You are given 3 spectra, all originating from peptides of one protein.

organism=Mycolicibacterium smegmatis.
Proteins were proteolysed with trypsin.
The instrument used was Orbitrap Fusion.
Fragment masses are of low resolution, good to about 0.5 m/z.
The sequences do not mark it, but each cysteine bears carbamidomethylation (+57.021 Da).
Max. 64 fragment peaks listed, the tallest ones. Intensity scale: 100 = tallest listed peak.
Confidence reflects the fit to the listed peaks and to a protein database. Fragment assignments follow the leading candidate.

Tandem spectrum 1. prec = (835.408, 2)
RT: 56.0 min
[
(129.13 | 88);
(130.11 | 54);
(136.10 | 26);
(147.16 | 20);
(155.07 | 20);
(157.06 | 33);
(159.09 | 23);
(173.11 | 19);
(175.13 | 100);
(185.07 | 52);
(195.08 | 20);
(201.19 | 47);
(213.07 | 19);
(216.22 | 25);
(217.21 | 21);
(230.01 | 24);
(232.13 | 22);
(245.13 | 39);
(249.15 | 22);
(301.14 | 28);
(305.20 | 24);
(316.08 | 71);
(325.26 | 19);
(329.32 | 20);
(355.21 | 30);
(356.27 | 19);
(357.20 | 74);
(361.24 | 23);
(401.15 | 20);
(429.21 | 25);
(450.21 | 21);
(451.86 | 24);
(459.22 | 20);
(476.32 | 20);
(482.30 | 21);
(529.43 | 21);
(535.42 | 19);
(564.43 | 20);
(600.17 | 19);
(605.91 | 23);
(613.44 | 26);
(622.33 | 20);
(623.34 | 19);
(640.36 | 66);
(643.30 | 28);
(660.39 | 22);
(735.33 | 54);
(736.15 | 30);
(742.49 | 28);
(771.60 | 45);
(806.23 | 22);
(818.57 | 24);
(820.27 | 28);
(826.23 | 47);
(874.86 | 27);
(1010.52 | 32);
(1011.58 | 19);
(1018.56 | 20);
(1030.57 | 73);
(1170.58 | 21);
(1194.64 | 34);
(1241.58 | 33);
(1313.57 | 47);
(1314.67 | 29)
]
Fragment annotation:
175.13: y1 +R
232.13: y2 +G
476.32: y4 +PF
660.39: y6 +PS
1030.57: y9 +PSW
1313.57: y12 +PGE
735.33: y13++ +R
201.19: b2 +AE
357.20: b3 +R
640.36: b6 +PGE
1010.52: b9 +PSW
1194.64: b11 +PS
157.06: y1-H2O
361.24: y3-H2O
643.30: y6-NH3
622.33: b6-H2O
173.11: a2
329.32: a3
826.23: parent-H2O++
159.09: W immonium
1011.58: b9 isotope
1314.67: y12 isotope
Proposed peptides:
1. AERPGEPSWPSPFGR [99%]

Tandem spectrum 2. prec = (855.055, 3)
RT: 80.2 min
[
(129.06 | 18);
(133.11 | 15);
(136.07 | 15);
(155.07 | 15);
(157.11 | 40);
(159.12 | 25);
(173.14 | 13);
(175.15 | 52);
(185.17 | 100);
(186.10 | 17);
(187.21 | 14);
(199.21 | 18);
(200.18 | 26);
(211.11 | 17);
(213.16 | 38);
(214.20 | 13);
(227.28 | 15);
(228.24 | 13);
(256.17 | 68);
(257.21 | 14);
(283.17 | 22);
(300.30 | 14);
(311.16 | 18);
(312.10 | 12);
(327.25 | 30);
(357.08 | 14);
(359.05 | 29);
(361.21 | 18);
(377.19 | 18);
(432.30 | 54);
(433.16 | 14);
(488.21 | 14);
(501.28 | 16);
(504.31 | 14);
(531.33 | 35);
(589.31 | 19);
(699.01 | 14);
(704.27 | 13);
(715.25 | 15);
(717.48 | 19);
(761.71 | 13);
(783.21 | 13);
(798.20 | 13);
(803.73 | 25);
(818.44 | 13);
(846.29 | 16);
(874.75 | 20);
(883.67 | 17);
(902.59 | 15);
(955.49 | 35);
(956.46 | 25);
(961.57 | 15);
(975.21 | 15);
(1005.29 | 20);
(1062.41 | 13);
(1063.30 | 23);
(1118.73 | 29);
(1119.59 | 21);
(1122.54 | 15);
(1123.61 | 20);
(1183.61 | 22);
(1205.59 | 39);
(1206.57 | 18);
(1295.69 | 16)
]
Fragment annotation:
175.15: y1 +R
488.21: y4 +ESP
589.31: y5 +T
704.27: y6 +D
955.49: y9 +GGH
1205.59: y11 +SY
803.73: y15++
883.67: y16++ +C
1005.29: y18++ +GW
1062.41: y19++ +D
185.17: b2 +AL
256.17: b3 +A
327.25: b4 +A
157.11: y1-H2O or a2
136.07: Y immonium
159.12: W immonium
956.46: y9 isotope
1206.57: y11 isotope
Proposed peptides:
1. ALAALDGWCTDALSYGGHDTESPR [99%]

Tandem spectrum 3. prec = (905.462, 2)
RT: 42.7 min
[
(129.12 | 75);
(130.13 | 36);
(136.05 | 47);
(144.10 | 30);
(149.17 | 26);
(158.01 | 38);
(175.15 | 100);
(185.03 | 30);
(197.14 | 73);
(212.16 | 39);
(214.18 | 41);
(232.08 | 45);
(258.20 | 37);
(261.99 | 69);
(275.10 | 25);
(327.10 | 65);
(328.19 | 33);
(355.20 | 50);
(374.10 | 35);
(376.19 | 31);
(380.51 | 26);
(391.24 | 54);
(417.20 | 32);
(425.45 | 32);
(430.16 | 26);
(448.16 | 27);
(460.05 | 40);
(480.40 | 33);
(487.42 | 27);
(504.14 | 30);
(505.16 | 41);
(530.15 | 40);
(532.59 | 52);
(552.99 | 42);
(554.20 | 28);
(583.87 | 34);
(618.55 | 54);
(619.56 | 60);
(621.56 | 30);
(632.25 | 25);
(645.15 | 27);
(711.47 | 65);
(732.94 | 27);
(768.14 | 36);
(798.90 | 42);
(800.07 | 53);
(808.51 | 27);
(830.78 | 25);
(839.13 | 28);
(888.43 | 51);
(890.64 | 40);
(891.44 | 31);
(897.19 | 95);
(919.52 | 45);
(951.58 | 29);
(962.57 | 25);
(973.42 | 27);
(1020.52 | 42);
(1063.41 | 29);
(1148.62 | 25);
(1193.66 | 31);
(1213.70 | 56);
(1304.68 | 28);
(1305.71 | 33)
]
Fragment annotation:
175.15: y1 +R
1020.52: y9
798.90: y14++
214.18: b2 +GR
919.52: b8
197.14: b2-NH3
1148.62: b10-H2O
Proposed peptides:
1. GRPGWHVECSAIALTR [99%]

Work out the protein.
L-cysteine:1D-myo-inositol 2-amino-2-deoxy-alpha-D-glucopyranoside ligase (mshC, A0QZY0).

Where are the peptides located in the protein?
AERPGEPSWPSPFGR (208-222), GRPGWHVECSAIALTR (223-238), ALAALDGWCTDALSYGGHDTESPR (375-398).

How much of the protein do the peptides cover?
Sequence coverage is 13% (55 of 412 residues).